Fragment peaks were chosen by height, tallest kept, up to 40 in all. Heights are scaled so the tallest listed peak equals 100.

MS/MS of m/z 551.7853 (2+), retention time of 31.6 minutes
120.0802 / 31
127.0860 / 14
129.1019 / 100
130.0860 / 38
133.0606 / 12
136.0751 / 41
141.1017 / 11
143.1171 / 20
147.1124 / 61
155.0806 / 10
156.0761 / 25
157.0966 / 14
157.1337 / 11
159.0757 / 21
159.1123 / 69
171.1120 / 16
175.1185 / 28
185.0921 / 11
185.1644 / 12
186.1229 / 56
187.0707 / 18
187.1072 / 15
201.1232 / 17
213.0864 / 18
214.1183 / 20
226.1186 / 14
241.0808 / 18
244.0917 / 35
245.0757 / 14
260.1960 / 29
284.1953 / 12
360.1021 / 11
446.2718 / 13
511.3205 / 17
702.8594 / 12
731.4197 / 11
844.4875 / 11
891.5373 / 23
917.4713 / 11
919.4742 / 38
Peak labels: y(1) at 147.1124; y(2) at 260.1960; y(7) at 844.4875; y(1)-H2O at 129.1019; y(1)-NH3 at 130.0860; b(2)-H2O at 241.0808
Call: EEENDLLIK, 0.90
Mods: none; Molecular formula: C47H79N11O19; Monoisotopic mass: 1101.5554 Da; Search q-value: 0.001; Neutral mass: 1101.556 Da

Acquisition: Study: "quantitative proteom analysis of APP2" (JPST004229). Sample: Arabidopsis thaliana. The proteins were cleaved with trypsin. Run on Orbitrap Exploris 480, fragmented with HCD.